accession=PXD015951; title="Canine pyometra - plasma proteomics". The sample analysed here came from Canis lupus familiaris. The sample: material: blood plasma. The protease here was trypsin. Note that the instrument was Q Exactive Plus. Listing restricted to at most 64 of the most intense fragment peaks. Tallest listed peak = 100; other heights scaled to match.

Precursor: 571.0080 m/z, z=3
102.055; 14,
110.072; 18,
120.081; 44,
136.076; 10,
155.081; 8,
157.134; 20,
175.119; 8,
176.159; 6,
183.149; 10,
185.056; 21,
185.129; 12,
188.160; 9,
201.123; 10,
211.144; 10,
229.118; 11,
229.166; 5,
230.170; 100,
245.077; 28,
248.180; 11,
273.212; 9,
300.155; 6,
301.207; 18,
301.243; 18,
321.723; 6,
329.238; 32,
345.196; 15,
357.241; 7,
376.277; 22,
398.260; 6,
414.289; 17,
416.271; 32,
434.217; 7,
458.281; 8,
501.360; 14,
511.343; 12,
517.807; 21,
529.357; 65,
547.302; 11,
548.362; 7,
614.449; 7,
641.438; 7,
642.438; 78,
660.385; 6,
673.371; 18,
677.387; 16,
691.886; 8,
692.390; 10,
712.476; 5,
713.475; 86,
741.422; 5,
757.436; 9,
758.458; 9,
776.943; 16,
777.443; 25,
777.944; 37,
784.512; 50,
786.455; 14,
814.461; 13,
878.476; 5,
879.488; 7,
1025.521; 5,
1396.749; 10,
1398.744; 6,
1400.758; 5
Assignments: 376.28 [y1+] | 548.36 [y3+] | 691.89 [y11++] | 329.24 [b1+] | 416.27 [b2+] | 529.36 [b3+] | 642.44 [b4+] | 713.48 [b5+] | 784.51 [b6+] | 398.26 [b2-H2O+] | 511.34 [b3-H2O+] | 301.24 [a1+] | 501.36 [a3+] | 300.16 [AID internal] | 230.17 [intact tag] | 692.39 [y11++ iso1]
Top hit: (tmt)-VSLLAAIDEATK(tmt) with a sodium ion in place of a proton (+21.982 Da); the site is not settled (confidence 90%)
From protein: Apolipoprotein A-I (APOA1, P02648)